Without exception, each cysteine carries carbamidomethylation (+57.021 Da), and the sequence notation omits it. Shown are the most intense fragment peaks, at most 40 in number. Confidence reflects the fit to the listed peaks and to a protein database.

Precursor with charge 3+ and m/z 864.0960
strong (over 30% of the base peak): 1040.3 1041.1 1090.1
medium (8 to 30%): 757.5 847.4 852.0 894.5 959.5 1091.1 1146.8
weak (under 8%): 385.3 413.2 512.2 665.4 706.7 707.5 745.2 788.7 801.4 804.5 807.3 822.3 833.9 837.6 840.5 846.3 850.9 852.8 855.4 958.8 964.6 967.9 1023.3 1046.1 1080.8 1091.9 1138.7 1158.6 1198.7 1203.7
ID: ANNIVYESWTETHPTAIPPFFR
Assignment confidence: probable
Runners-up: nothing close
Modified residues: none
Calculated mass: 2589.2652 Da
Intensity explained: 23%
Bonds covered: 7 of 21
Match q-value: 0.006
From protein: Pesticidal crystal protein domain-containing protein (KP509_17G043800, A0A8T2STV0)
Position in protein: 192-213
Species: Ceratopteris richardii
Explained peaks: 413.2 [b4]; 512.2 [b5]; 706.7 [y12²⁺]; 757.5 [y13²⁺]; 804.5 [b7]; 847.4 [y7]; 964.6 [b17²⁺]; 1040.3 [y17²⁺]

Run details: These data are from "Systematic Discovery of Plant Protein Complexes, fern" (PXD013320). The material is from Ceratopteris richardii. Sample details: run type: fraction series; material: frond extract; extract: native extract, size exclusion chromatography. Digestion was done with trypsin. The mass spectrometer used for acquisition was Orbitrap Fusion. Fragment m/z values are accurate only to about 0.5.